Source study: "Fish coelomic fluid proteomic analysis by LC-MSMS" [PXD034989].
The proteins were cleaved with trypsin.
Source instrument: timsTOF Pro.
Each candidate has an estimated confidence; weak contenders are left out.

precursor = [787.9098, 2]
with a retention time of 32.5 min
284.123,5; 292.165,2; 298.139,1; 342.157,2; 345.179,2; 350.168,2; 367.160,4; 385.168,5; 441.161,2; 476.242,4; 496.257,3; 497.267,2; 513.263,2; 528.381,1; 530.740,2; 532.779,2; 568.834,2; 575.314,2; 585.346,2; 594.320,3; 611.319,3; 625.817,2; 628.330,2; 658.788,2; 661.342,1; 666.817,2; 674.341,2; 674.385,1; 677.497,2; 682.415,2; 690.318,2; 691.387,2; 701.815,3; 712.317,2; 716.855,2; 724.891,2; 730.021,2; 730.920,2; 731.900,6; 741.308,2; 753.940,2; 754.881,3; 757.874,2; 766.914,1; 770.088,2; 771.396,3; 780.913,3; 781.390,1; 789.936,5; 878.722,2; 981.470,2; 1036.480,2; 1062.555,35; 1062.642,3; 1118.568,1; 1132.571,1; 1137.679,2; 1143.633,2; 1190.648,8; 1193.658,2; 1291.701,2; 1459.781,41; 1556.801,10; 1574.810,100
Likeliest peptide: DPATKPYQVVAETR 99%
Chemical formula: C69H111N19O23; Theoretical neutral mass: 1573.8100 Da; Bond coverage: 7 of 13; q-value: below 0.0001; Source protein: Elongation factor 2 (LOC113045234, A0A6P6JPP9); Measured neutral mass: 1573.805 Da
Fragment ions: y4 = 476.242, y5 = 575.314, y6 = 674.385, y9 = 1062.555, y10 = 1190.648, y11 = 1291.701, y13 = 1459.781, b3 = 284.123, b4 = 385.168, b5 = 513.263, b4-18 = 367.160, parent = 1574.810